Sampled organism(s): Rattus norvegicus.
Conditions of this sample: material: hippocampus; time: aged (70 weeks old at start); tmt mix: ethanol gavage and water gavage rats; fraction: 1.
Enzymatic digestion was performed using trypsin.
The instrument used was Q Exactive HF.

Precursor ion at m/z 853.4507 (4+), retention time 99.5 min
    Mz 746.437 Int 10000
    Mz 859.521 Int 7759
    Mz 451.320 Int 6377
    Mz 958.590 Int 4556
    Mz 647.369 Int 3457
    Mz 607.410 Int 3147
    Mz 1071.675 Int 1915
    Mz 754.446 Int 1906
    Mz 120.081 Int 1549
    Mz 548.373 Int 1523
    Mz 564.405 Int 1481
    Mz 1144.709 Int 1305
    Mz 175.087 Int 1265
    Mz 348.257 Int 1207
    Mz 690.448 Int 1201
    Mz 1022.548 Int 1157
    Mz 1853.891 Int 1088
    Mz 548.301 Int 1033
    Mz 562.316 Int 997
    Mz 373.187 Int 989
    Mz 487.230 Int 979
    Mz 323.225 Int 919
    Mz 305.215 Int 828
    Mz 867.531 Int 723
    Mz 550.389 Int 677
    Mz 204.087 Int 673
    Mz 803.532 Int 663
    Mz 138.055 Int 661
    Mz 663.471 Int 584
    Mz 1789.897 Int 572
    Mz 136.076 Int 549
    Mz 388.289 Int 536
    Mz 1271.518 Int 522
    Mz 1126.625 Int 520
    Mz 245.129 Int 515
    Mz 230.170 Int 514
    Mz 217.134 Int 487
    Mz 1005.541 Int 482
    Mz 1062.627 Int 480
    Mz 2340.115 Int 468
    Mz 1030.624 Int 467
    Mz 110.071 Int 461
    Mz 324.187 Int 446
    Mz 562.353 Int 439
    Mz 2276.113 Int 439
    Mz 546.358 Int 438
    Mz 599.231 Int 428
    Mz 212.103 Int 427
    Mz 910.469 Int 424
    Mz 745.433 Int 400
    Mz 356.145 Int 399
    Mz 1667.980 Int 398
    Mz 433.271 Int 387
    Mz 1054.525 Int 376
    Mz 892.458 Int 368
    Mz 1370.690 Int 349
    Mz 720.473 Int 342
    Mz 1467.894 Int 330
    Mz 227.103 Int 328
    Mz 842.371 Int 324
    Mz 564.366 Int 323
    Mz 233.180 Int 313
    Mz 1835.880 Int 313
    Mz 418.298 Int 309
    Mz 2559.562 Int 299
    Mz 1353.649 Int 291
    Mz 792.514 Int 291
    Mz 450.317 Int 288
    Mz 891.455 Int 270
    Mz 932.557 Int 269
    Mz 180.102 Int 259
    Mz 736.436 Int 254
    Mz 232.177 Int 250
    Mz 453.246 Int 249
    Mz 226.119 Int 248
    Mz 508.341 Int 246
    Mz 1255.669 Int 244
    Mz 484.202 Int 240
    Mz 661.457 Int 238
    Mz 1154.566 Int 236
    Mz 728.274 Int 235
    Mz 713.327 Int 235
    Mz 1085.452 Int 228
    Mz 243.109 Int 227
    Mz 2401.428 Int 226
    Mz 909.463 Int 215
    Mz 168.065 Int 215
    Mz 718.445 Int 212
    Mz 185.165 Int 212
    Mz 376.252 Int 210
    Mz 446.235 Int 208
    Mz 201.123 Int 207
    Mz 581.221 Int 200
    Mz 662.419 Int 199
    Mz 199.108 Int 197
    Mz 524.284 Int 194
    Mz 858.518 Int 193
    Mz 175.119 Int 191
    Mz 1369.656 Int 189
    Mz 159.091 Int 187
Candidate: [+304.2071]-AGDVVLVIPFQNPEEQDEGW[+15.9949]LM[+15.9949]GVK[+304.2071]
ID confidence: 75%
Neutral mass: 3409.774 Da
Peak identities: 120.081 -> imm F; 159.091 -> imm W; 199.108 -> PE-28 internal; 212.103 -> NP internal; 217.134 -> PF-28 internal; 227.103 -> PE internal; 243.109 -> QN internal; 245.129 -> PF internal; 305.215 -> tag ion; 348.257 -> a1; 356.145 -> PEE internal; 373.187 -> PFQ internal; 376.252 -> b1; 433.271 -> b2; 451.320 -> y1; 484.202 -> PEEQ internal; 487.230 -> PFQN internal; 548.301 -> b3; 550.389 -> y2; 599.231 -> PEEQD internal; 607.410 -> y3; 647.369 -> b4; 690.448 -> y4-64; 713.327 -> PFQNPE internal; 718.445 -> a5; 728.274 -> PEEQDE internal; 736.436 -> y4-18; 746.437 -> b5; 754.446 -> y4; 803.532 -> y5-64; 859.521 -> b6; 867.531 -> y5; 958.590 -> b7; 1062.627 -> y7-64; 1071.675 -> b8; 1126.625 -> y7; 1255.669 -> y8; 1370.690 -> y9; 1789.897 -> y13-64; 1835.880 -> y13-18; 1853.891 -> y13; 2276.113 -> y17-64; 2340.115 -> y17